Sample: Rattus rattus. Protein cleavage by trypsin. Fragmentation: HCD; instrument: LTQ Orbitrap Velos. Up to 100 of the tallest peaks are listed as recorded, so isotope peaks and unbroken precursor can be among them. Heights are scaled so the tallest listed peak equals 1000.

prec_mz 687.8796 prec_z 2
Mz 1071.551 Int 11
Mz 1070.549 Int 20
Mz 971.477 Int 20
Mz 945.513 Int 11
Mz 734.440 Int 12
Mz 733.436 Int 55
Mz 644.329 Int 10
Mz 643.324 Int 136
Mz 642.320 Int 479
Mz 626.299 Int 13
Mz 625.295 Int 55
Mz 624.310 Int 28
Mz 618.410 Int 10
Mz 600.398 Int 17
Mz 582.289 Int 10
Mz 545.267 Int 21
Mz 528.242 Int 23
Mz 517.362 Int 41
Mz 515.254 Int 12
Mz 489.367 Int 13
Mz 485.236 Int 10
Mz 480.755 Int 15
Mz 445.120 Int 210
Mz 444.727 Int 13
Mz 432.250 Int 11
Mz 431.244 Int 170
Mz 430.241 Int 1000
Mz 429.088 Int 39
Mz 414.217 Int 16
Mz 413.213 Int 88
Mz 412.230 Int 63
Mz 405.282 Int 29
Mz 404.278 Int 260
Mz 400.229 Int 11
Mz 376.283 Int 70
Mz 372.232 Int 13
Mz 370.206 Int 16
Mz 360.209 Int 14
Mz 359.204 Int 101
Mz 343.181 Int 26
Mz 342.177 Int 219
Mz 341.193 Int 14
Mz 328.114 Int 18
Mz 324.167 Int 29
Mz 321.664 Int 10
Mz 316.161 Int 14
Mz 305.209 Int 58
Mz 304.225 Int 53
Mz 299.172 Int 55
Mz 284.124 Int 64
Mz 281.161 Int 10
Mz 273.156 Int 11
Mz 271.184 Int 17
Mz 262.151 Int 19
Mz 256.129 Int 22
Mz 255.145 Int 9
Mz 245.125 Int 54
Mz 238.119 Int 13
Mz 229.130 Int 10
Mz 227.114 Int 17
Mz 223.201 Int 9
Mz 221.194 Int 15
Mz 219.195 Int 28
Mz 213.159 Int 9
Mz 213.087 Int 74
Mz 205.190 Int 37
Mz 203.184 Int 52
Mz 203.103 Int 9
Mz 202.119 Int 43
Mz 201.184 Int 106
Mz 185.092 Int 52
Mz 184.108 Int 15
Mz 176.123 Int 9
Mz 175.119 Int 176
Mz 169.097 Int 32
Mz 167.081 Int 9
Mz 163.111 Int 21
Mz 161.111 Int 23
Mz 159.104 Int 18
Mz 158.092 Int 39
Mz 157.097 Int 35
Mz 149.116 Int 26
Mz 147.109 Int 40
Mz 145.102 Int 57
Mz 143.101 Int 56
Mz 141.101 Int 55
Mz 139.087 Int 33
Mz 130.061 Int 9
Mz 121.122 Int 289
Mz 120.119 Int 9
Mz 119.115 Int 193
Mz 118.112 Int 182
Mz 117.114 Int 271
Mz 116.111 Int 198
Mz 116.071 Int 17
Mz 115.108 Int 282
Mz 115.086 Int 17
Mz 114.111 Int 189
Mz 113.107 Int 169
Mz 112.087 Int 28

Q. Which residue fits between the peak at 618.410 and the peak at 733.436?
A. For a gap of 115.026, the match is aspartate (D), with residue mass 115.027.

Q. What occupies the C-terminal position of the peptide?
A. Residue: arginine (R).

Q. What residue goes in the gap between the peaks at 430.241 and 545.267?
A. Between the peaks lies a gap of 115.026, matching aspartate (D), for which the residue mass is 115.027.

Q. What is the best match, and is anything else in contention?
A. (itraq8)-VLTDPDAPSR (0.99)

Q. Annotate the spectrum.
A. y1 = 175.119, y2 = 262.151, y3 = 359.204, y4 = 430.241, y5 = 545.267, y6 = 642.320, y6(2+) = 321.664, y9 = 971.477, b1 = 404.278, b2 = 517.362, b3 = 618.410, b4 = 733.436, b6 = 945.513, y1-NH3 = 158.092, y2-NH3 = 245.125, y3-H2O = 341.193, y3-NH3 = 342.177, y4-H2O = 412.230, y4-NH3 = 413.213, y5-NH3 = 528.242, y6-H2O = 624.310, y6-NH3 = 625.295, b3-H2O = 600.398, a1 = 376.283, a2 = 489.367, int(AP-CO) = 141.101, int(PS-CO) = 157.097, int(PS-H2O) = 167.081, int(AP) = 169.097, int(PS) = 185.092, int(DP) = 213.087, int(APS-H2O) = 238.119, int(APS) = 256.129, int(PDA) = 284.124, int(DPD) = 328.114, immonium R-NH3 = 112.087, cleaved tag = 305.209, reporter = 113.107, reporter = 114.111, reporter = 115.108, reporter = 116.111, reporter = 117.114, reporter = 118.112, reporter = 119.115, reporter = 120.119, reporter = 121.122, y1 M+1 = 176.123, y3-NH3 M+1 = 343.181, y3 M+1 = 360.209, b1 M+1 = 405.282, y4-NH3 M+1 = 414.217, y4 M+1 = 431.244, y4 M+2 = 432.250, y6-NH3 M+1 = 626.299, y6 M+1 = 643.324, y6 M+2 = 644.329, b4 M+1 = 734.440

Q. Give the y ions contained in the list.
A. y1, y2, y3, y4, y5, y6 and y9.

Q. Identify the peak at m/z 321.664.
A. m/z 321.664 is y6(2+): the last 6 residues (PDAPSR), charge 2+.

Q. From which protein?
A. Phosphatidylethanolamine-binding protein 1 (Pebp1, P31044, Rattus norvegicus), residues 67 to 76.

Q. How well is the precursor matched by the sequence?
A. A theoretical m/z of 687.8802 puts the error at -0.8 ppm.